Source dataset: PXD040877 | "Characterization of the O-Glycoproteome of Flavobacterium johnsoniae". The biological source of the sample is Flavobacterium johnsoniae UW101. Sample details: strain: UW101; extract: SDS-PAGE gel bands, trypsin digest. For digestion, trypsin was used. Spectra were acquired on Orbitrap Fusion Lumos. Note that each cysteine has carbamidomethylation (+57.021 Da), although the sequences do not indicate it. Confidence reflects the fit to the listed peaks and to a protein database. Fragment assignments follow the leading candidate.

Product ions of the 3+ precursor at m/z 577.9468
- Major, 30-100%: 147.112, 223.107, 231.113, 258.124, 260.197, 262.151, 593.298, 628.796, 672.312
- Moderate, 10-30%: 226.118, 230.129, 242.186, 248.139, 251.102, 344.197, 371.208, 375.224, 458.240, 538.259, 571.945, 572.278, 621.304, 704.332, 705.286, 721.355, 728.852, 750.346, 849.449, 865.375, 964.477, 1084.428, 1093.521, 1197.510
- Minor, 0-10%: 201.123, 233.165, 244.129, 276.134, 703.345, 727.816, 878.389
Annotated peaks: 260.197 (y2); 672.312 (y11(2+)); 147.112 (y1); 223.107 (internal SY-CO); 258.124 (b2-H2O); 628.796 (y10(2+)); 593.298 (y5); 721.355 (y6); 964.477 (y8); 865.375 (b7-H2O); 248.139 (a2); 251.102 (internal SY); 1093.521 (y9); 572.278 (precursor-NH3(3+)); 728.852 (y12(2+)); 704.332 (y6-NH3); 750.346 (b6-H2O); 849.449 (y7); 538.259 (y9-H2O(2+)); 371.208 (b3-H2O); 571.945 (precursor-H2O(3+)); 621.304 (b5-H2O); 458.240 (b4-H2O); 242.186 (y2-H2O); 375.224 (y3); 727.816 (b12-H2O(2+)); 703.345 (y6-H2O); 244.129 (internal DK); 201.123 (internal IS); 276.134 (b2)
Peptide call: QFISYEDKQSMDLK (secure)
Elemental formula: C76H118N18O26S; Calculated monoisotopic mass: 1730.8185 Da; Share of listed intensity explained: 77%; Source protein: Chitinase ChiA (chiA, A5FB63); Protein positions: 413-426; Observed mass: 1730.819 Da; Order not fixed by the main ion series: Q1-F2, S10-M11